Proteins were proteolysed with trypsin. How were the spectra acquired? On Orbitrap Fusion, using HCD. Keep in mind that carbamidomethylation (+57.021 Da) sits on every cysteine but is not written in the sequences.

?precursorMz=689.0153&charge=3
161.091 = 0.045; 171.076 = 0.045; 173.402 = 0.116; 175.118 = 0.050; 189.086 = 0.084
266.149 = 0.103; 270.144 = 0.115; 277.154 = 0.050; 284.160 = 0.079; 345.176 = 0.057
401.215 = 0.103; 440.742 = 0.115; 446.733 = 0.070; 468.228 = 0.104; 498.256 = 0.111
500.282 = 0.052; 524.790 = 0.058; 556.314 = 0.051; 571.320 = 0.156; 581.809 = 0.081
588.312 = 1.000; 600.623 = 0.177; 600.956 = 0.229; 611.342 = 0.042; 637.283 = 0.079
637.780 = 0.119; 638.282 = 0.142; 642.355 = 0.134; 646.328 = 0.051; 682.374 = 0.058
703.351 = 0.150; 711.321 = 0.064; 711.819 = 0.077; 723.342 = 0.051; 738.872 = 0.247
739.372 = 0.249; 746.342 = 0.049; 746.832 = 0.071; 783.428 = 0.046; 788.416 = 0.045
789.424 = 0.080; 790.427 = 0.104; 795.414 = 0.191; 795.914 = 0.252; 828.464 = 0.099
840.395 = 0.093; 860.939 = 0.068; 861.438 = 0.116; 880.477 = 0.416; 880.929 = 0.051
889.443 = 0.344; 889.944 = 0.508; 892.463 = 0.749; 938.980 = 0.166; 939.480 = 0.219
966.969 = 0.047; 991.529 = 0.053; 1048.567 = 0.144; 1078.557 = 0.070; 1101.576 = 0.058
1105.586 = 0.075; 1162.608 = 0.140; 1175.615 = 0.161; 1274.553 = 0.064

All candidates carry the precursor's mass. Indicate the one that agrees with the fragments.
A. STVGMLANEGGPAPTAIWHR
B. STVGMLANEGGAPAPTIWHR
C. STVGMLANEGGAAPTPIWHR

Select A (STVGMLANEGGPAPTAIWHR).

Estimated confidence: almost certain, 99%
Ions assigned: a2+ 161.091, b2-H2O+ 171.076, y1+ 175.118, b2+ 189.086, int(PAP) 266.149, b3-H2O+ 270.144, b4+ 345.176, y7++ 440.742, y3+ 498.256, y9++ 524.790, y11++ 581.809, y4+ 611.342, y12++ 646.328, y5+ 682.374, y13++ 703.351, y14++ 738.872, y14++ 13C 739.372, y6+ 783.428, y15++ 795.414, y15++ 13C 795.914, y16++ 860.939, y16++ 13C 861.438, y7+ 880.477, y17-NH3++ 880.929, y17++ 889.443, y17++ 13C 889.944, y18++ 938.980, y18++ 13C 939.480, y9+ 1048.567, y10+ 1105.586, y11+ 1162.608
Another precursor seems to contribute: MDFVHHGTFAEFAAVPER [z=3] - y3+ 401.215, y4+ 500.282, y5+ 571.320, y6+ 642.355, y7+ 789.424